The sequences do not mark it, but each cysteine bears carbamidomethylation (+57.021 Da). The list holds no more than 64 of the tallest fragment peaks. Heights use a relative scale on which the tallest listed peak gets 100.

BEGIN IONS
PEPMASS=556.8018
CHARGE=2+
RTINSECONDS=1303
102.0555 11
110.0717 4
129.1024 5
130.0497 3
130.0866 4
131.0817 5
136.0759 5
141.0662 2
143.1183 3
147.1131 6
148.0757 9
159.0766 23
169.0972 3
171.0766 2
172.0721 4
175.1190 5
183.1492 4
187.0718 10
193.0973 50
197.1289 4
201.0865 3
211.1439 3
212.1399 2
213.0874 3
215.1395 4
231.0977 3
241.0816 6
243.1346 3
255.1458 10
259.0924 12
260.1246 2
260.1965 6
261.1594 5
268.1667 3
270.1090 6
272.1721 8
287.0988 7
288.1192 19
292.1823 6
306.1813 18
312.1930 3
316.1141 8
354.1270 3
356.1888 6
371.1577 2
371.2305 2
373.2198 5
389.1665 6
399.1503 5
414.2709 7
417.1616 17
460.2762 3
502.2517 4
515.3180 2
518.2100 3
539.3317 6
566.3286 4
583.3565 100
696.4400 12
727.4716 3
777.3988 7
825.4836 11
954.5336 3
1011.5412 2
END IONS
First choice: TGEEIPITPR, almost certain
Calculated mass: 1111.5873 Da; Mass error: +1.5 ppm; Intensity explained: 64%; Observed mass: 1111.589 Da; Stretches of unproven order: P6-I7
Assigned peaks:
m/z 102.0555: Imm-E
m/z 131.0817: a2
m/z 141.0662: b2-H2O
m/z 159.0766: b2
m/z 175.1190: y1
m/z 183.1492: IP-CO internal
m/z 187.0718: GE internal
m/z 197.1289: IT-H2O internal
m/z 211.1439: IP internal
m/z 215.1395: IT internal
m/z 231.0977: EE-CO internal
m/z 241.0816: EE-H2O internal
m/z 243.1346: EI internal
m/z 255.1458: y2-NH3
m/z 259.0924: EE internal
m/z 260.1246: a3
m/z 270.1090: b3-H2O
m/z 272.1721: y2
m/z 288.1192: b3
m/z 292.1823: y5++
m/z 312.1930: PIT internal
m/z 316.1141: GEE internal
m/z 356.1888: y3-NH3
m/z 373.2198: y3
m/z 389.1665: a4
m/z 399.1503: b4-H2O
m/z 417.1616: b4
m/z 566.3286: y5-NH3
m/z 583.3565: y5
m/z 696.4400: y6
m/z 825.4836: y7
m/z 954.5336: y8
m/z 1011.5412: y9

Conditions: The sample was taken from Methylomonas sp. The study asks why a single-point mutation (L219M) in alanyl-tRNA synthetase raises lactate tolerance in the methanotroph Methylomonas sp. DH-1. Whole-cell proteomes of strains carrying wild-type AlaRS or AlaRS L219M were compared under normal growth and lactate stress. Cleaved with trypsin. Data were collected with HCD fragmentation on Q Exactive Plus.